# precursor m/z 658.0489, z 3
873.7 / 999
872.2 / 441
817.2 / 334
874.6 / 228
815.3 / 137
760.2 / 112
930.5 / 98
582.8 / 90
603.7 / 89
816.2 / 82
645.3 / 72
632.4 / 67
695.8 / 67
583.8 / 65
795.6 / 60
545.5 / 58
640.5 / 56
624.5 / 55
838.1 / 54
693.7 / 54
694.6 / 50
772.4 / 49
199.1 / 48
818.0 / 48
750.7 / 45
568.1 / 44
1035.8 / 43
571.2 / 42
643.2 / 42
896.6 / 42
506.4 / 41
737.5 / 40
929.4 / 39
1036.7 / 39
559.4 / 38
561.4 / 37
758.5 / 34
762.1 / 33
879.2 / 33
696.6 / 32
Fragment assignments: 737.5 y7, 603.7 y12++, 760.2 y15++, 817.2 y16++, 873.7 y17++, 582.8 y17+++, 930.5 y18++, 632.4 y6-H2O, 815.3 b16-H2O++, 199.1 a2
Suggested sequence: LLLNEAIAQGLVSSHTAVK(+8.01)
Confidence in the match: 0.90
Other candidates: none
Mods: a heavy SILAC label on K19
Mass error: +0.2 ppm
Matched intensity: 50%
Protein match: Microtubule-actin cross-linking factor 1, isoforms 1/2/3/4 (Macf1, Q9QXZ0)
Protein positions: 2296-2314
Observed mass: 1971.125 Da

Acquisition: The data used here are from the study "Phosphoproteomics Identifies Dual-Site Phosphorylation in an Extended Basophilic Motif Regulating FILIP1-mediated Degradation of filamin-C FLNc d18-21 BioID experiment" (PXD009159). The specimen is from Mus musculus. Experimental condition: strain: C2; material: myotubes; treatment: electrical pulse stimulation 4 h; time: differentiation day 4; extract: streptavidin pull-down of biotinylated proteins; mixed conditions: BirA* control, BirA*-FLNc d18-21 with biotin, BirA*-FLNc d18-21 without biotin. Digested with trypsin. Spectra were acquired on LTQ Orbitrap Elite. Fragment m/z values are accurate only to about 0.5.